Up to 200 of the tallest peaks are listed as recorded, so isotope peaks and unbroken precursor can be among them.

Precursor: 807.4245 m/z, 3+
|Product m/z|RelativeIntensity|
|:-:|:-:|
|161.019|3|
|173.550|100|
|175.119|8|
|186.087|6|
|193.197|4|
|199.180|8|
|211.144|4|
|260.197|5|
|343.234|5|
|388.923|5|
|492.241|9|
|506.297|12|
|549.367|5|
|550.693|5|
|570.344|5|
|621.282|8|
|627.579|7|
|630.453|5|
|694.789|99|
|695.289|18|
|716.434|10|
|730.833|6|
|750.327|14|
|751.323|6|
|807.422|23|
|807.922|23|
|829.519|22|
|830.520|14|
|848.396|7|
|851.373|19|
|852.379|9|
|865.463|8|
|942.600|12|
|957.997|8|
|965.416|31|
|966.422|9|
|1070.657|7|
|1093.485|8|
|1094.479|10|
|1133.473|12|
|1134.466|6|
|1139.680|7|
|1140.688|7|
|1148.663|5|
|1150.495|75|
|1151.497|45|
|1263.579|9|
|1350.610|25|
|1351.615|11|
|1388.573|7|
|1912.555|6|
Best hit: LTKYPLLLQSIGQNTEESTER
Estimated probability: 99%
Matched intensity: 55%; Bonds covered: 14 of 20; Species: Mus musculus
Identified fragments: y(1) at 175.119, internal GQ at 186.087, internal PL at 211.144, b(3) at 343.234, y(4) at 492.241, b(4) at 506.297, b(10)-H2O++ at 570.344, y(5) at 621.282, b(6) at 716.434, y(13)-H2O++ at 730.833, y(6) at 750.327, prec+++ at 807.422, b(7) at 829.519, b(7) isotope at 830.520, y(7) at 851.373, y(7) isotope at 852.379, b(8) at 942.600, y(17)++ at 957.997, y(8) at 965.416, y(8) isotope at 966.422, b(9) at 1070.657, y(10)-NH3 at 1133.473, b(10)-H2O at 1139.680, b(10)-H2O isotope at 1140.688, y(10) at 1150.495, y(10) isotope at 1151.497, y(11) at 1263.579, y(12) at 1350.610, y(12) isotope at 1351.615

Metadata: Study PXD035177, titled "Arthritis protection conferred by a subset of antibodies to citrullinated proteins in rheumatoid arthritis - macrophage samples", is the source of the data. This one is from Mus musculus. Sample details: material: macrophage protein extract; treatment: LPS stimulation overnight; dose: 500 ng/ml LPS; extract: immunoprecipitation with biotinylated monoclonal antibody. Protease used: trypsin. Instrument: Orbitrap Fusion Lumos; fragmentation: HCD.